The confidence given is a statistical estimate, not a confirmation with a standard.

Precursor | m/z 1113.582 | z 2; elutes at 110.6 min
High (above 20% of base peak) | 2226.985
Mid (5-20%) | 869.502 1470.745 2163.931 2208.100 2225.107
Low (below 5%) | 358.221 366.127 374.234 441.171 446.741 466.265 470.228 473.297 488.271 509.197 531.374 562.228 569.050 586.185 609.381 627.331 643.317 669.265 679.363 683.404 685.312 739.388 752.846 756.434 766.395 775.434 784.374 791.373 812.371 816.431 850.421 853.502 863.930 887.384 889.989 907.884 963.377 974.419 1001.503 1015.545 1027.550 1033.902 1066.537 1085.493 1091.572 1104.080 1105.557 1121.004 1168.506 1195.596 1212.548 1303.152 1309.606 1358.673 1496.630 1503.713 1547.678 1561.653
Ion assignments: y3 at 374.234 | y9 at 1066.537 | y12 at 1470.745 | b7 at 756.434 | b8 at 869.502 | b7-NH3 at 739.388 | b9-NH3 at 1015.545
Peptide call: LINSSQLLYQEYSDVVLNK (low)
Observed mass: 2225.149 Da

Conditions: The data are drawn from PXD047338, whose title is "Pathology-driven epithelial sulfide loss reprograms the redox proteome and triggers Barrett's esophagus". This one is from Homo sapiens. Experimental condition: material: esophageal biopsy. The digest was prepared with trypsin. Data acquired on timsTOF Pro 2.